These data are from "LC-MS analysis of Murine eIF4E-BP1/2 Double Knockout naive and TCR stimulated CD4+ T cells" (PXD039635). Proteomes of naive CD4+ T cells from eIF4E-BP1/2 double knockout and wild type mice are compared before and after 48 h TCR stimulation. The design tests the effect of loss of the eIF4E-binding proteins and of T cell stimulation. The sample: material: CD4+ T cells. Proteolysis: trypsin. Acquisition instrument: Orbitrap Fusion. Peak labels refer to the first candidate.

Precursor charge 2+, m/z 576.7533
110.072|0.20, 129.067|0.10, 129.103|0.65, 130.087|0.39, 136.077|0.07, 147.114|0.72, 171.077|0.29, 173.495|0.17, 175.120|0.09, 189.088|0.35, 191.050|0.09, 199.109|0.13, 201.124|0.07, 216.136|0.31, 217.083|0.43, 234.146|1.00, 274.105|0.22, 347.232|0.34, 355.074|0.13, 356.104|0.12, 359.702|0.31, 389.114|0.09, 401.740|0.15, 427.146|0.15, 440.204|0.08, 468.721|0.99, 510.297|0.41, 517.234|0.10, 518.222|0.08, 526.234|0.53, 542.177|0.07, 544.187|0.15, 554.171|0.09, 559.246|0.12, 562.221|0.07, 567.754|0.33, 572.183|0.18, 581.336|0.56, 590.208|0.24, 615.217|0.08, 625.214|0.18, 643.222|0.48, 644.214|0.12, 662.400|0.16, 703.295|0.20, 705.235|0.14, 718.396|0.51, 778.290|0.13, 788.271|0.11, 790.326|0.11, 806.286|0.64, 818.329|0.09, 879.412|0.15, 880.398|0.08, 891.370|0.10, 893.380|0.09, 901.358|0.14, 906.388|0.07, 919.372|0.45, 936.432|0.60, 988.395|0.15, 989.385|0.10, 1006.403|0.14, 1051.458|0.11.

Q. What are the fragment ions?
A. 147.114 -> y1+ | 234.146 -> y2+ | 347.232 -> y3+ | 510.297 -> y4+ | 581.336 -> y5+ | 718.396 -> y6+ | 359.702 -> y6++ | 879.412 -> y7+ | 440.204 -> y7++ | 936.432 -> y8+ | 468.721 -> y8++ | 1051.458 -> y9+ | 526.234 -> y9++ | 217.083 -> b2+ | 274.105 -> b3+ | 572.183 -> b5+ | 643.222 -> b6+ | 806.286 -> b7+ | 919.372 -> b8+ | 1006.403 -> b9+ | 129.103 -> y1-H2O+ | 130.087 -> y1-NH3+ | 216.136 -> y2-H2O+ | 517.234 -> y9-H2O++ | 554.171 -> b5-H2O+ | 625.214 -> b6-H2O+ | 788.271 -> b7-H2O+ | 901.358 -> b8-H2O+ | 988.395 -> b9-H2O+ | 189.088 -> a2+ | 544.187 -> a5+ | 778.290 -> a7+ | 891.370 -> a8+ | 567.754 -> precursor-H2O++ | 201.124 -> LS internal | 356.104 -> GC(cm)H internal | 427.146 -> GC(cm)HA internal | 110.072 -> imm. H | 136.077 -> imm. Y

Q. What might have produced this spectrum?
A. TDGC(cm)HAYLSK, 0.99

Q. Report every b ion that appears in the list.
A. b2, b3, b5, b6, b7, b8 and b9.

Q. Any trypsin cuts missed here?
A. The peptide contains none.

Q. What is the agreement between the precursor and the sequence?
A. That is an error of +0.3 ppm, since the calculated m/z is 576.7531.